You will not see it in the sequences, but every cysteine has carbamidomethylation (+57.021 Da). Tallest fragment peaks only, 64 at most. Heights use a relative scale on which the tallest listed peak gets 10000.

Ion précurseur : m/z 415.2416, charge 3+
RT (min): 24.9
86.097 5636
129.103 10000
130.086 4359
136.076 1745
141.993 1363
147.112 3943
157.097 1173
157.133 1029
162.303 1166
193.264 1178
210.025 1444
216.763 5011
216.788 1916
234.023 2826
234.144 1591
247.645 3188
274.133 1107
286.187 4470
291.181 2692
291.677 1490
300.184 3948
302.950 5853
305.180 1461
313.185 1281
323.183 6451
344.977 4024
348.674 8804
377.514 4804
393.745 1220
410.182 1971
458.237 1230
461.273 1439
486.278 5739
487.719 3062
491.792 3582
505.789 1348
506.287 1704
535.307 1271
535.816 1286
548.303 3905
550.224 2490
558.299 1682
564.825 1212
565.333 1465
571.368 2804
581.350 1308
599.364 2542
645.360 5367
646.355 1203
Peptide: GRSGKLPSGVSAK [confident, 98%]
Monoisotopic mass: 1242.7044 Da | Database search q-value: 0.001 | Protein: RRP12-like protein (RRP12, Q5JTH9) | Protein's organism: Homo sapiens | Neutral mass: 1242.703 Da
Fragment annotation: y1-H2O 129.10, y7^2+ 323.18, b5 486.28, L/I immonium 86.10, y7 645.36, y1-NH3 130.09, b6^2+ 300.18, y1 147.11, y6 548.30, a6 571.37, b6-H2O^2+ 291.18, b6 599.36, b6-NH3^2+ 291.68, y3 305.18, y5 461.27, b6-H2O 581.35

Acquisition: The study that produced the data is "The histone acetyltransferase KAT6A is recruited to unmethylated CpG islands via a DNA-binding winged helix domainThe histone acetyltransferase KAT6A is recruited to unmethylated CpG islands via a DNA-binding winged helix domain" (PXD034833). Origin (species): Homo sapiens. The sample: strain: HEK293; material: cells; extract: FLAG immunoprecipitation. Peptides were generated by digestion with trypsin. These are HCD spectra acquired on Q Exactive HF.